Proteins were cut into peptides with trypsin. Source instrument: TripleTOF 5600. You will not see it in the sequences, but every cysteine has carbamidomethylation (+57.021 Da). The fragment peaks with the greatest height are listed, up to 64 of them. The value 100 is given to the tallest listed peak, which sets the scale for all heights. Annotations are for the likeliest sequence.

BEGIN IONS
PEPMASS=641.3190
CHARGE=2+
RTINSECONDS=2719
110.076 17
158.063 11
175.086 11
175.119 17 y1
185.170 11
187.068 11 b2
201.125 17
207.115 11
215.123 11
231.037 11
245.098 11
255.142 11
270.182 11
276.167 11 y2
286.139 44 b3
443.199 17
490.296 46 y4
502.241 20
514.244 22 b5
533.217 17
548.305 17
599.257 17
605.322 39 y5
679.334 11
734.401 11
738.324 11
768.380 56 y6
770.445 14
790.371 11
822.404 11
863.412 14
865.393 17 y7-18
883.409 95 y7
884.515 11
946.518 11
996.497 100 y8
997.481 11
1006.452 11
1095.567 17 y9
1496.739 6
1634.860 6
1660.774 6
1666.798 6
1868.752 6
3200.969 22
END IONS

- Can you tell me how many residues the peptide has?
  11 residues in total.

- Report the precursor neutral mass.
  M = (m/z − 1.00728) × 2 = 1280.623 Da.

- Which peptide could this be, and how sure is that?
  ADVLDYDTLTR
Certainty: 99%

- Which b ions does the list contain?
  b2, b3 and b5.

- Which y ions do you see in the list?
  y1, y2, y4, y5, y6, y7, y8 and y9.